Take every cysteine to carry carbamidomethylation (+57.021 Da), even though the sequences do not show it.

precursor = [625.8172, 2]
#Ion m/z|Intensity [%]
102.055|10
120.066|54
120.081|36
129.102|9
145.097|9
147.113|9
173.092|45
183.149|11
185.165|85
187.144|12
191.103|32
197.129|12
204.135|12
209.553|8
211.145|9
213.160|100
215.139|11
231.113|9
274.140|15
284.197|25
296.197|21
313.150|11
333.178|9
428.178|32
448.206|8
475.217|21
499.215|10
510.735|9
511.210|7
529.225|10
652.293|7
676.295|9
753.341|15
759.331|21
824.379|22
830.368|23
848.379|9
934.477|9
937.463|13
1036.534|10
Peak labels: 120.066: y1 +T, 191.103: y2 +A, 213.160: b2 +IV, 284.197: b3 +A, 102.055: y1-H2O, 173.092: y2-H2O, 274.140: y3-H2O, 185.165: a2, 313.150: internal PSQ, 428.178: internal PSQD, 529.225: internal PSQDT, 676.295: internal PSQDTF, 120.081: F immonium
Peptide candidates: {"IVAPSQDTFTAT": "70%"}
Precursor neutral mass: 1249.620 Da

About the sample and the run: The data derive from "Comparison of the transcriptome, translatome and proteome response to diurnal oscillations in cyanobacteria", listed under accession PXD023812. Organism: Synechocystis sp. PCC 6803 substr. GT-I. Sample details: strain: PCC 6803 substrain GT-I; material: cells; medium: BG-11; setting: turbidostat photobioreactor, artificial day-night light regime, 7% CO2. The digest was prepared with trypsin. Recorded with HCD fragmentation (instrument: Q Exactive HF).